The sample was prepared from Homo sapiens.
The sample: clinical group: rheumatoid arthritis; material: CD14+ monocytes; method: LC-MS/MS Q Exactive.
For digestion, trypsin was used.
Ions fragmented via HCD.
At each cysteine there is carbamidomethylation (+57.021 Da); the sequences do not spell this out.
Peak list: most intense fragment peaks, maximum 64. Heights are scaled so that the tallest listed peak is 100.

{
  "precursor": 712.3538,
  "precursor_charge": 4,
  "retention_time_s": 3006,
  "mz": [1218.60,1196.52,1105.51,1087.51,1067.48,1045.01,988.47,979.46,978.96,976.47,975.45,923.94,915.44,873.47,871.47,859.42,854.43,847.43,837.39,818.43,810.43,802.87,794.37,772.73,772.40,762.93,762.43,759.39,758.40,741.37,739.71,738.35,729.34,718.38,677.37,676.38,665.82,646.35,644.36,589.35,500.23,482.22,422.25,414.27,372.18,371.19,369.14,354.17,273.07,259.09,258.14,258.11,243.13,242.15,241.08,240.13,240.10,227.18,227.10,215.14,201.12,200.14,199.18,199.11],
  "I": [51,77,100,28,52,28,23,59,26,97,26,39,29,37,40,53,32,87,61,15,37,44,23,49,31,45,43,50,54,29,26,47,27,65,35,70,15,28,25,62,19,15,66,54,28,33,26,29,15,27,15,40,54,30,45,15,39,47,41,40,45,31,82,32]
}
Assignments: 589.35 is y5, 718.38 is y6, 240.13 is y6(3+), 847.43 is y7, 976.47 is y8, 1105.51 is y9, 1218.60 is y10, 738.35 is y12(2+), 802.87 is y13(2+), 859.42 is y14(2+), 923.94 is y15(2+), 644.36 is b5, 758.40 is b6, 258.14 is y2-NH3, 1087.51 is y9-H2O, 729.34 is y12-H2O(2+), 794.37 is y13-NH3(2+), 978.96 is y16-H2O(2+), 979.46 is y16-NH3(2+), 741.37 is b6-NH3, 371.19 is b6-NH3(2+), 354.17 is internal ELE-H2O, 372.18 is internal ELE
Proposed peptide: KKMQQNIQELEEQLEEEESARQK with an M+1 precursor [80%]; KKMQQNIQ(+0.98)ELEEQLEEEESARQK [5%]
A deamidated peptide is hard to tell from a heavier isotope of the unmodified one.
Protein match: Myosin-9 (MYH9, P35579); Taxon: Homo sapiens